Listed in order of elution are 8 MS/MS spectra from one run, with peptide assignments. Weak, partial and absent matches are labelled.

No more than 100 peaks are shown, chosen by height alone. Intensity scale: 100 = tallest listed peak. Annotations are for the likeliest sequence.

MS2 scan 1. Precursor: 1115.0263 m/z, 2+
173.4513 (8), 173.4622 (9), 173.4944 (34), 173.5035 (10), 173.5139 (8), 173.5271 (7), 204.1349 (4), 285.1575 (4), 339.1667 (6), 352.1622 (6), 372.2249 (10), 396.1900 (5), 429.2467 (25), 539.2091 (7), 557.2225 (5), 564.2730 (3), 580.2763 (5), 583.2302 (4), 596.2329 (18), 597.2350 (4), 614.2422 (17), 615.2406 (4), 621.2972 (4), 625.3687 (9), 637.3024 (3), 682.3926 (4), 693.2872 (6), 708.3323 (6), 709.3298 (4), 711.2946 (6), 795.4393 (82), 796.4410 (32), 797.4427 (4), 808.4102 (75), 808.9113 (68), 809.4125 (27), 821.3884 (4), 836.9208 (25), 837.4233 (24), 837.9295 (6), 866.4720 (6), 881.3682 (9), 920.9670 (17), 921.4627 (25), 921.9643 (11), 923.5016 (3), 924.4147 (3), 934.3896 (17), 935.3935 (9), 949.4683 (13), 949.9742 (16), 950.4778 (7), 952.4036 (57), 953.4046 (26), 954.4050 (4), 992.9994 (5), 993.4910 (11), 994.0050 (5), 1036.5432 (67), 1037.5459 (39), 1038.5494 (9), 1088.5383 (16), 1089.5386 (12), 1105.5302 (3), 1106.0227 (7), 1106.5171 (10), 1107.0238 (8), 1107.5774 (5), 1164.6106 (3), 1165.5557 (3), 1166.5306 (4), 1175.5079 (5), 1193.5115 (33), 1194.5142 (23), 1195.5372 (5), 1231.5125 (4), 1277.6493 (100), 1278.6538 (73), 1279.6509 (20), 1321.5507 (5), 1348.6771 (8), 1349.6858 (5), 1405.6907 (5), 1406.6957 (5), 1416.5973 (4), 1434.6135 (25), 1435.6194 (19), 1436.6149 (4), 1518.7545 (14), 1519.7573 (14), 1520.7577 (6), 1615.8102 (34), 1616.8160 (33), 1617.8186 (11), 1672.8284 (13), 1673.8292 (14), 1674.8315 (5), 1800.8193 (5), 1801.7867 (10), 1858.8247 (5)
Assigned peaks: no assignments
Rank 1: not identified

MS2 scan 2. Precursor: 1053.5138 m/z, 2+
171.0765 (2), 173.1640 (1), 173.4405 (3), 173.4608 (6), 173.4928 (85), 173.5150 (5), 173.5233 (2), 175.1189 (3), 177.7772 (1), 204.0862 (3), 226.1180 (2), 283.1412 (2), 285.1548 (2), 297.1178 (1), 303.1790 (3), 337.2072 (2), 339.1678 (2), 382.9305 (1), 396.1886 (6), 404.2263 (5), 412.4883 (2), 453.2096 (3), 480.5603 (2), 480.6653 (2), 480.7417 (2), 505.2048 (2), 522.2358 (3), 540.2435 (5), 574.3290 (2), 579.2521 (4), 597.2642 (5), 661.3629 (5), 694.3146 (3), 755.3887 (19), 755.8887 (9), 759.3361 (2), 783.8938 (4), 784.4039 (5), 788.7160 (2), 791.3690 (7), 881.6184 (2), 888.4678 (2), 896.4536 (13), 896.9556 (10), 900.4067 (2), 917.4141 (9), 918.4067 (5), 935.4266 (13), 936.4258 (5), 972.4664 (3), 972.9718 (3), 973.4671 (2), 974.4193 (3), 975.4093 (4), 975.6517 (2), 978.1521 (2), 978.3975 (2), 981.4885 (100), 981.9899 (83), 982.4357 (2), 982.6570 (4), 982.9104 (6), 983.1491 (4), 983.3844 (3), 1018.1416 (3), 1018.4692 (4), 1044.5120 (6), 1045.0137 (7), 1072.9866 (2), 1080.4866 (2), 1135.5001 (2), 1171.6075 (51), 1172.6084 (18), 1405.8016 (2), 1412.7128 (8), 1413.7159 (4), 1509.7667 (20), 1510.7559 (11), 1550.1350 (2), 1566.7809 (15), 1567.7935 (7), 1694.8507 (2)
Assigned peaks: 175.12 = y1, 303.18 = y3, 404.23 = y4, 574.33 = y6, 661.36 = y7, 1171.61 = y13, 1412.71 = y16, 1509.77 = y17, 755.39 = y17(2+), 1566.78 = y18, 783.89 = y18(2+), 1694.85 = y19, 896.45 = y20(2+), 981.49 = y22(2+), 540.24 = b6, 597.26 = b7, 694.31 = b8, 935.43 = b11, 297.12 = b4-H2O, 522.24 = b6-H2O, 579.25 = b7-H2O, 917.41 = b11-H2O, 1044.51 = prec-H2O(2+), 171.08 = int(P(+15.99)G), 226.12 = int(PQ), 283.14 = int(GPQ), 339.17 = int(PP(+15.99)GA), 396.19 = int(P(+15.99)GPQ), 453.21 = int(P(+15.99)GPQG), 755.89 = y17(2+) 13C, 896.96 = y20(2+) 13C, 936.43 = b11 13C, 981.99 = y22(2+) 13C, 1045.01 = prec-H2O(2+) 13C, 1172.61 = y13 13C, 1413.72 = y16 13C, 1567.79 = y18 13C
Rank 1: GSP(+15.99)GPQGPP(+15.99)GAP(+15.99)GP(+15.99)GGISGITGAR
Confidence: 75%
Next best: none in contention

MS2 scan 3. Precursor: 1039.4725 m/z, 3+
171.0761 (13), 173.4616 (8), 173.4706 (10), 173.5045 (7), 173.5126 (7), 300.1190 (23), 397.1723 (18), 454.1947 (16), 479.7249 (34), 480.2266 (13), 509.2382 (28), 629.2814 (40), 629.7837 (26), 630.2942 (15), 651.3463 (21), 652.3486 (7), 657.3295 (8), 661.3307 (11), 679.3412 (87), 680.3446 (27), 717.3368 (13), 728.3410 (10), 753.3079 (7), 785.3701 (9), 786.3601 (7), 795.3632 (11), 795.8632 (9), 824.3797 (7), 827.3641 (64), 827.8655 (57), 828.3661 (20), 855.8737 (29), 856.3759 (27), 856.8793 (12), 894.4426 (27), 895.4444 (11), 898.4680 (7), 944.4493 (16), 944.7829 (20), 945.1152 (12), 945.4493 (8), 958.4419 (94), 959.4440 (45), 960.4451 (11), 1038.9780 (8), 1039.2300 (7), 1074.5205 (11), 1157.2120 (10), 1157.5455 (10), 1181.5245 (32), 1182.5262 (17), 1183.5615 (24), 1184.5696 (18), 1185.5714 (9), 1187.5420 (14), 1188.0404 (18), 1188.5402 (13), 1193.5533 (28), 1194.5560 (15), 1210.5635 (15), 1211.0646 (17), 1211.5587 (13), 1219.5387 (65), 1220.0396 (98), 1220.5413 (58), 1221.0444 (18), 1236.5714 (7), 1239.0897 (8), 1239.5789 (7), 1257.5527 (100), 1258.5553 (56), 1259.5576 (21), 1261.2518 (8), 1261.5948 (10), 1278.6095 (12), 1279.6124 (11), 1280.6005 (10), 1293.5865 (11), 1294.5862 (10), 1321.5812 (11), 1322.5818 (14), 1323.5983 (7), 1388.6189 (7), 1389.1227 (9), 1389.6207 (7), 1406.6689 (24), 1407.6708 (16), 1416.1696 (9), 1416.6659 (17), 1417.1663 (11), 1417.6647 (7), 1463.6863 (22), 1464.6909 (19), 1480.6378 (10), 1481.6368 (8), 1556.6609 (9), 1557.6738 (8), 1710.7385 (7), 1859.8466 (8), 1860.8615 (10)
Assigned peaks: 717.34 = y7, 958.44 = y10, 479.72 = y10(2+), 1257.55 = y13, 629.28 = y13(2+), 1556.66 = y16, 827.36 = y17(2+), 1710.74 = y18, 855.87 = y18(2+), 1219.54 = y25(2+), 1388.62 = y29(2+), 679.34 = b8, 1074.52 = b12, 1278.61 = b14, 1406.67 = b15, 1463.69 = b16, 1859.85 = b20, 894.44 = y10-CH4SO, 1193.55 = y13-CH4SO, 795.36 = y17-CH4SO(2+), 1187.54 = y25-CH4SO(2+), 661.33 = b8-H2O, 651.35 = a8, 171.08 = int(P(+15.99)G), 300.12 = int(P(+15.99)GE), 397.17 = int(PP(+15.99)GE), 509.24 = int(P(+15.99)GPP(+15.99)GA), 480.23 = y10(2+) 13C, 629.78 = y13(2+) 13C, 652.35 = a8 13C, 680.34 = b8 13C, 795.86 = y17-CH4SO(2+) 13C, 827.87 = y17(2+) 13C, 828.37 = y17(2+) 13C2, 856.38 = y18(2+) 13C, 856.88 = y18(2+) 13C2, 895.44 = y10-CH4SO 13C, 959.44 = y10 13C, 960.45 = y10 13C2, 1188.04 = y25-CH4SO(2+) 13C, 1188.54 = y25-CH4SO(2+) 13C2, 1194.56 = y13-CH4SO 13C, 1220.04 = y25(2+) 13C, 1220.54 = y25(2+) 13C2, 1221.04 = y25(2+) 13C3, 1258.56 = y13 13C, 1259.56 = y13 13C2, 1279.61 = b14 13C, 1389.12 = y29(2+) 13C, 1389.62 = y29(2+) 13C2, 1407.67 = b15 13C, 1464.69 = b16 13C, 1557.67 = y16 13C, 1860.86 = b20 13C
Rank 1: GLP(+15.99)GPP(+15.99)GAP(+15.99)GPQGFQGPP(+15.99)GEP(+15.99)GEP(+15.99)GASGPM(+15.99)GPR
Confidence: 45%
Next best: GLP(+15.99)GPP(+15.99)GAP(+15.99)GPQGFQGPP(+15.99)GEP(+15.99)GEP(+15.99)GASGP(+15.99)MGPR - 15%; GLP(+15.99)GPP(+15.99)GAP(+15.99)GPQGFQGPP(+15.99)GEP(+15.99)GEP(+15.99)GASGPMGP(+15.99)R - 10%

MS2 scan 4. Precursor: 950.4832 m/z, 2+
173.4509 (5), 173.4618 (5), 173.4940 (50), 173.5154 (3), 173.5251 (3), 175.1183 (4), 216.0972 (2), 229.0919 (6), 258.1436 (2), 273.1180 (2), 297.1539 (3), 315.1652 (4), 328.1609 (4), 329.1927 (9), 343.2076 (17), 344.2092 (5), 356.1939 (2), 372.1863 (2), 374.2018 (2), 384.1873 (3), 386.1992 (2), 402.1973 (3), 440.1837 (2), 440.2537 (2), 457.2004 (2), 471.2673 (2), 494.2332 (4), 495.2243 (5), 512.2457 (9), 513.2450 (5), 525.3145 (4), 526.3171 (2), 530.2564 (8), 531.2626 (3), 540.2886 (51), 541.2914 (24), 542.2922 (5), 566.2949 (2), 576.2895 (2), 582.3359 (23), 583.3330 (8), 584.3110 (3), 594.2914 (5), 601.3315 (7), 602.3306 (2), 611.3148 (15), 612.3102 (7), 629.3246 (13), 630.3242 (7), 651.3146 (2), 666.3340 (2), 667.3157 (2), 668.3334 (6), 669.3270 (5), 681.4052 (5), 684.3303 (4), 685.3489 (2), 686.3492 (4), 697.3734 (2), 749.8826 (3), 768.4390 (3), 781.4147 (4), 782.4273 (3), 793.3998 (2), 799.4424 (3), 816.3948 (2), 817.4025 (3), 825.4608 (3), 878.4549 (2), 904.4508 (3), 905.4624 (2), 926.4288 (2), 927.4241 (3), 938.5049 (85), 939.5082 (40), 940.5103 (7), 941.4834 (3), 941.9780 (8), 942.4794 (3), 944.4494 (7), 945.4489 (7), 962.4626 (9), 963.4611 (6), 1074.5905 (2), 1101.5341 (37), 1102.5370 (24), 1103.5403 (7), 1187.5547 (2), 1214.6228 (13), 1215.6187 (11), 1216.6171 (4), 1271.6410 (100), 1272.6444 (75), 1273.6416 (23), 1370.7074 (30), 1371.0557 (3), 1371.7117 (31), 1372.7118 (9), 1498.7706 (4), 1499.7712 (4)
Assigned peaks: 175.12 = y1, 329.19 = y3, 1101.53 = y11, 1214.62 = y12, 1271.64 = y13, 1370.71 = y14, 1498.77 = y15, 749.88 = y15(2+), 793.40 = y16(2+), 878.45 = y18(2+), 258.14 = b3, 315.17 = b4, 402.20 = b5, 530.26 = b6, 629.32 = b7, 686.35 = b8, 297.15 = b4-H2O, 384.19 = b5-H2O, 512.25 = b6-H2O, 611.31 = b7-H2O, 668.33 = b8-H2O, 669.33 = b8-NH3, 781.41 = b9-H2O, 374.20 = a5, 601.33 = a7, 941.48 = prec-H2O(2+), 941.98 = prec-NH3(2+), 216.10 = int(SQ), 273.12 = int(GSQ), 372.19 = int(GSQV), 513.25 = b6-H2O 13C, 531.26 = b6 13C, 602.33 = a7 13C, 630.32 = b7 13C, 942.48 = prec-NH3(2+) 13C, 1102.54 = y11 13C, 1103.54 = y11 13C2, 1215.62 = y12 13C, 1216.62 = y12 13C2, 1272.64 = y13 13C, 1273.64 = y13 13C2, 1371.71 = y14 13C, 1372.71 = y14 13C2, 1499.77 = y15 13C
Rank 1: SGLGSQVGLM(+15.99)P(+15.99)GSVGP(+15.99)VGPR
Confidence: 50%
Next best: SGLGSQVGLMP(+15.99)GSVGP(+15.99)VGP(+15.99)R - 15%; SGLGSQVGLM(+15.99)P(+15.99)GSVGPVGP(+15.99)R - 5%

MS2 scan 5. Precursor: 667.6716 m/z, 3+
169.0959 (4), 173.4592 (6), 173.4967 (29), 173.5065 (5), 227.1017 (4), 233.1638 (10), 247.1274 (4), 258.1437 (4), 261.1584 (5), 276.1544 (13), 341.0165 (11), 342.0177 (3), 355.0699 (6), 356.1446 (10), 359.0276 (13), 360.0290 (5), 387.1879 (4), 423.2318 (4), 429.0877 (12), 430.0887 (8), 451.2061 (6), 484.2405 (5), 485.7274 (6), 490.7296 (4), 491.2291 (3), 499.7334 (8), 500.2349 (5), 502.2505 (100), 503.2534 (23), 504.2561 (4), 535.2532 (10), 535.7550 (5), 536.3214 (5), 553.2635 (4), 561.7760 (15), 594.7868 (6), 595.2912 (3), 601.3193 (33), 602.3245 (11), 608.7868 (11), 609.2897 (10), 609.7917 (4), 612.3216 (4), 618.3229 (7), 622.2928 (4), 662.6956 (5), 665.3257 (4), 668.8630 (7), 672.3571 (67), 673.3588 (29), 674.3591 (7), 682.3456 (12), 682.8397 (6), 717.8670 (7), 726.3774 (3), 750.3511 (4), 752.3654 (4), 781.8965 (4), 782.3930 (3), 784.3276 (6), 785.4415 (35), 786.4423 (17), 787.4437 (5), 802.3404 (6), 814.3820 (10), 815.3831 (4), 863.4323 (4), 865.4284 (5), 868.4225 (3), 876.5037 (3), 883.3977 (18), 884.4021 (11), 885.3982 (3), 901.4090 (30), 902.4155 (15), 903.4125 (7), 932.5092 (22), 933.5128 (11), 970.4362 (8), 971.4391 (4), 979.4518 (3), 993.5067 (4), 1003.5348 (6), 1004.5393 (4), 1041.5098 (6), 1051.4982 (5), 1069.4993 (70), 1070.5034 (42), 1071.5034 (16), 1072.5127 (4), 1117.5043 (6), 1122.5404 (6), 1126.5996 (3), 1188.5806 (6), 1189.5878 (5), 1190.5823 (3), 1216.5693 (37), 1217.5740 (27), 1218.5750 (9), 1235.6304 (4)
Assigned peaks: 276.15 = y2, 502.25 = y4, 601.32 = y5, 672.36 = y6, 785.44 = y7, 932.51 = y8, 1003.53 = y9, 423.23 = b4, 536.32 = b5, 814.38 = b7, 901.41 = b8, 451.21 = b8(2+), 499.73 = b9(2+), 1069.50 = b10, 535.25 = b10(2+), 1216.57 = b11, 608.79 = b11(2+), 665.33 = b12(2+), 863.43 = b16(2+), 258.14 = y2-H2O, 387.19 = y3-H2O, 484.24 = y4-H2O, 169.10 = b2-H2O, 883.40 = b8-H2O, 490.73 = b9-H2O(2+), 1051.50 = b10-H2O, 1041.51 = a10, 227.10 = int(PE), 233.16 = int(FL-CO), 261.16 = int(FL), 356.14 = int(PEE), 491.23 = b9-H2O(2+) 13C, 500.23 = b9(2+) 13C, 503.25 = y4 13C, 504.26 = y4 13C2, 535.76 = b10(2+) 13C, 602.32 = y5 13C, 609.29 = b11(2+) 13C, 609.79 = b11(2+) 13C2, 673.36 = y6 13C, 674.36 = y6 13C2, 786.44 = y7 13C, 787.44 = y7 13C2, 815.38 = b7 13C, 884.40 = b8-H2O 13C, 885.40 = b8-H2O 13C2, 902.42 = b8 13C, 903.41 = b8 13C2, 933.51 = y8 13C, 1004.54 = y9 13C, 1070.50 = b10 13C, 1071.50 = b10 13C2, 1072.51 = b10 13C3, 1217.57 = b11 13C, 1218.58 = b11 13C2
Rank 1: VSVHLM(+31.99)DSPAFLAVPEEK
Confidence: 90%
Next best: none in contention

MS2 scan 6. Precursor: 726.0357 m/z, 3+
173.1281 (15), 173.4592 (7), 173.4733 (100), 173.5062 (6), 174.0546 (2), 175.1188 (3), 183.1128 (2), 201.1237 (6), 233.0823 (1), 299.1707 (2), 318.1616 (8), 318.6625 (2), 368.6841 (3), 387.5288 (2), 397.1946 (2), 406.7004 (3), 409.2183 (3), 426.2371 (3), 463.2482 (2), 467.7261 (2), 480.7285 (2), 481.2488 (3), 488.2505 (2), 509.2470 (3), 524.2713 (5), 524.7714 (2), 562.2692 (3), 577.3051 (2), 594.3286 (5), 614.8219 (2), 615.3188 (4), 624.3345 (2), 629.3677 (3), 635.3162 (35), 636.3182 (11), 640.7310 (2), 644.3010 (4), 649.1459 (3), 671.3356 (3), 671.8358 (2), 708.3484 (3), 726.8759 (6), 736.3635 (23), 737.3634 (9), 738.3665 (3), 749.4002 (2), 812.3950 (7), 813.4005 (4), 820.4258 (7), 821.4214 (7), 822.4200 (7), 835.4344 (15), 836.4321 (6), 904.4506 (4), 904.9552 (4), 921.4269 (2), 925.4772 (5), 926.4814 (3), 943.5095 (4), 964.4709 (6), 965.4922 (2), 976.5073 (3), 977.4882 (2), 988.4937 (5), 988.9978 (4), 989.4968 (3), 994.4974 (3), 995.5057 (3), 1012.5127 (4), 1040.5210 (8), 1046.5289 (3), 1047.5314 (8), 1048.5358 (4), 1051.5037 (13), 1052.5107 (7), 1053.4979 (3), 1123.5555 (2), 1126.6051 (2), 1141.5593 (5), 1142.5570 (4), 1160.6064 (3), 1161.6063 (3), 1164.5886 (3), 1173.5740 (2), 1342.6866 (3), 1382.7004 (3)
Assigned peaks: 175.12 = y1, 409.22 = y3, 635.32 = y5, 318.16 = y5(2+), 736.36 = y6, 368.68 = y6(2+), 835.43 = y7, 964.47 = y8, 1051.50 = y9, 1164.59 = y10, 904.45 = y15(2+), 988.49 = y17(2+), 201.12 = b2, 1012.51 = b9, 183.11 = b2-H2O, 994.50 = b9-H2O, 173.13 = a2, 426.24 = int(PTNL), 594.33 = int(PAPTNL), 644.30 = int(PTNLW(+31.99)), 318.66 = y5(2+) 13C, 636.32 = y5 13C, 737.36 = y6 13C, 738.37 = y6 13C2, 836.43 = y7 13C, 904.96 = y15(2+) 13C, 989.00 = y17(2+) 13C, 989.50 = y17(2+) 13C2, 995.51 = b9-H2O 13C, 1052.51 = y9 13C
Rank 1: TVPAPTNLW(+31.99)ISEVTPESFR
Confidence: 85%
Next best: none in contention

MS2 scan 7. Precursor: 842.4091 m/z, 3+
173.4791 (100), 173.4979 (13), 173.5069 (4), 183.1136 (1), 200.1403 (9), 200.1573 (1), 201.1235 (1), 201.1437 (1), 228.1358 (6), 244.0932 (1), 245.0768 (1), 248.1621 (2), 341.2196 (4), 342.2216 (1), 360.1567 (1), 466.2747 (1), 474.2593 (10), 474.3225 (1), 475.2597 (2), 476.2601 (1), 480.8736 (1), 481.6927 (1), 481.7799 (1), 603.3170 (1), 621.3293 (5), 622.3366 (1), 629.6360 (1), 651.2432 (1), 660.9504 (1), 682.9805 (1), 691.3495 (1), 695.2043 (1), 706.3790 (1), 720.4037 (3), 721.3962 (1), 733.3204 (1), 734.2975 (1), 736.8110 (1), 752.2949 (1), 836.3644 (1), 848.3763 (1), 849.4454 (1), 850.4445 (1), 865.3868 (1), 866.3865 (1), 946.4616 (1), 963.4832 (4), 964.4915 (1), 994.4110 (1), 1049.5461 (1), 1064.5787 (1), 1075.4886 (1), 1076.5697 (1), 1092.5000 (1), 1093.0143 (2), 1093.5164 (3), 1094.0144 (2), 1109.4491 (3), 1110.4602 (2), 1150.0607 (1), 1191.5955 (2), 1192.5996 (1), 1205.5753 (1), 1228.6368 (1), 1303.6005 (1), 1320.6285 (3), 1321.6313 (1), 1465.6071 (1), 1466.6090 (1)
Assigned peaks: 248.16 = y2, 474.26 = y4, 621.33 = y5, 720.40 = y6, 849.45 = y7, 963.48 = y8, 1076.57 = y9, 1191.60 = y10, 1320.63 = y11, 1093.01 = y18(2+), 228.14 = b2, 341.22 = b3, 1092.50 = b9, 603.32 = y5-H2O, 946.46 = y8-NH3, 1303.60 = y11-NH3, 1075.49 = b9-NH3, 200.14 = a2, 752.29 = int(P(+15.99)FDQM(+15.99)T), 201.14 = a2 13C, 342.22 = b3 13C, 475.26 = y4 13C, 476.26 = y4 13C2, 622.34 = y5 13C, 850.44 = y7 13C, 964.49 = y8 13C, 1093.52 = y18(2+) 13C, 1094.01 = y18(2+) 13C2, 1192.60 = y10 13C, 1321.63 = y11 13C
Rank 1: NIIP(+15.99)FDQM(+15.99)TIEDLNEVFPETK
Confidence: 70%
Next best: none in contention

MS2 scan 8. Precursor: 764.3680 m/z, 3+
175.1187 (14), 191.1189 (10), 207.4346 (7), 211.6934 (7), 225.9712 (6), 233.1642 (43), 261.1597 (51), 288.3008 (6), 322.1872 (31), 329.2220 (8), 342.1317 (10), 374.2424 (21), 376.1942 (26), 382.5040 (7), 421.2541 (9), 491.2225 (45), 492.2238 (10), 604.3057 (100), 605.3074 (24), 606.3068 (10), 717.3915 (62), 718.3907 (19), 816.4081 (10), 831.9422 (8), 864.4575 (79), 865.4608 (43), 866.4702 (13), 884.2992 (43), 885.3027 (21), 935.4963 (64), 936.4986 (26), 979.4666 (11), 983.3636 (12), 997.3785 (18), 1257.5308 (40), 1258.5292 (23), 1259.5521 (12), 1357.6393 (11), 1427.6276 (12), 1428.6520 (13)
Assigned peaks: no assignments
Rank 1: unassigned

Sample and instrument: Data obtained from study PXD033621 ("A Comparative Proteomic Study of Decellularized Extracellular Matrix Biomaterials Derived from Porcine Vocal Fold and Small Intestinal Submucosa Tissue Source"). The sample derives from Sus scrofa. The sample: material: small intestinal submucosa; treatment: decellularized (commercial). Peptides were produced with trypsin as the protease. The instrument was Orbitrap Fusion.